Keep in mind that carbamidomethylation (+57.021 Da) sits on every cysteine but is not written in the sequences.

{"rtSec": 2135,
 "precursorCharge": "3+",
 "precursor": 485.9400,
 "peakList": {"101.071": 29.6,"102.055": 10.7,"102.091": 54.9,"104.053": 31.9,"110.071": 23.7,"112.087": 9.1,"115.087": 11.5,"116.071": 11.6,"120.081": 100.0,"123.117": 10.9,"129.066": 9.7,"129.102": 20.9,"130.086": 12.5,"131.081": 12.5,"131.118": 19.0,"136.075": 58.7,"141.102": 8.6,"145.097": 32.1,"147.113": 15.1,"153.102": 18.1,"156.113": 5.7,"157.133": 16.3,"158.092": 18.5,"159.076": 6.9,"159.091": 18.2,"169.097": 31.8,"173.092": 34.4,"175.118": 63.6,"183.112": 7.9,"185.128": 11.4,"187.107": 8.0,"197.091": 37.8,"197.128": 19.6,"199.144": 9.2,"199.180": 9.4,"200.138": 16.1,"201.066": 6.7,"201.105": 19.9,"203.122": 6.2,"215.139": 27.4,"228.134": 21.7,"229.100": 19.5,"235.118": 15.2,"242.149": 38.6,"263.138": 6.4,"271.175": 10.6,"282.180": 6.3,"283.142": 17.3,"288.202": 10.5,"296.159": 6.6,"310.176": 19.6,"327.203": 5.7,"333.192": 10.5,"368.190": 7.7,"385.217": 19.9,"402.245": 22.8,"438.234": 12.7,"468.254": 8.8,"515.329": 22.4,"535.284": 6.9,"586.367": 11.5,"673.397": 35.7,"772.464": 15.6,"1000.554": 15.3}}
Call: (+42.01)-TALQPMVSALNIR
Estimated confidence: 90%
Modified residues: acetylation on the N-terminus
Elemental formula: C63H110N18O19S
Source protein: Uromodulin (UMOD, P07911)
Taxon: Homo sapiens
Observed mass: 1454.798 Da
Fragment annotation: y1 175.118, y2 288.202, y3 402.245, y4 515.329, y5 586.367, y6 673.397, y7 772.464, y9 1000.554, y1-17 158.092, y2-17 271.175, y3-17 385.217, b2-18 197.091, b3-18 310.176, b4-18 438.234, b5-18 535.284, a1 116.071, a2 187.107, Q immonium 101.071, M immonium 104.053, R-17 immonium 112.087

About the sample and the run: This one is from Homo sapiens. Conditions of this sample: material: urinary exosomes. Proteins were proteolysed with trypsin. For these spectra the fragmentation method was HCD.